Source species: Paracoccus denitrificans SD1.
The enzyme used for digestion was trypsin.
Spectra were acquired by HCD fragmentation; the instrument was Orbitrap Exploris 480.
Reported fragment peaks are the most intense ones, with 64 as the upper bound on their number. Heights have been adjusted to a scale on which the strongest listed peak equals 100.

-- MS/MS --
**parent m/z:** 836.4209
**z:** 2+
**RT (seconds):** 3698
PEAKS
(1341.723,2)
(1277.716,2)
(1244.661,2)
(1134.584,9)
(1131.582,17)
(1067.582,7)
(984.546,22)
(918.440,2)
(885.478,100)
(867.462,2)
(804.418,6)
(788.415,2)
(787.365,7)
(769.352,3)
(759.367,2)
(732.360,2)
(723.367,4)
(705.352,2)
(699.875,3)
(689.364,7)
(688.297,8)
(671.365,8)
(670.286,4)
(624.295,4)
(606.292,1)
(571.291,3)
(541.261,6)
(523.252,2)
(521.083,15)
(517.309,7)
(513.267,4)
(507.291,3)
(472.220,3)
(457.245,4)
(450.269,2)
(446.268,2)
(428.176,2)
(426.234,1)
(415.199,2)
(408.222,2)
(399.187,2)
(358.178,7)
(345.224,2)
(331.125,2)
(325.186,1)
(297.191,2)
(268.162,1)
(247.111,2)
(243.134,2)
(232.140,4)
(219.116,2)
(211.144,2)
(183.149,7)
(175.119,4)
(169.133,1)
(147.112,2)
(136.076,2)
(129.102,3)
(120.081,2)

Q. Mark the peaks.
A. y1 175.119 | y2 232.140 | y3 345.224 | y4 446.268 | y5 517.309 | y7 689.364 | y9 885.478 | y10 984.546 | y11 1131.582 | y12 1244.661 | y13 1341.723 | y13²⁺ 671.365 | y14²⁺ 699.875 | b4 331.125 | b5 428.176 | b6 541.261 | b7 688.297 | b8 787.365 | y9-H2O 867.462 | y11-CH4SO 1067.582 | y13-CH4SO 1277.716 | b6-H2O 523.252 | b7-CH4SO 624.295 | b7-H2O 670.286 | b8-CH4SO 723.367 | b8-H2O 769.352 | a6 513.267 | a8 759.367 | parent-CH4SO²⁺ 804.418 | int. PI-CO 183.149 | int. PI 211.144 | int. M(ox)V-CO 219.116 | int. M(ox)V 247.111 | int. GGPI 325.186 | int. PIM(ox) 358.178 | int. GPIM(ox) 415.199 | int. PIM(ox)V 457.245

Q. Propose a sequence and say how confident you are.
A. DTGGPIM(ox)VPVGDATLGR
Conf.: confident
Alternative assignments: nothing close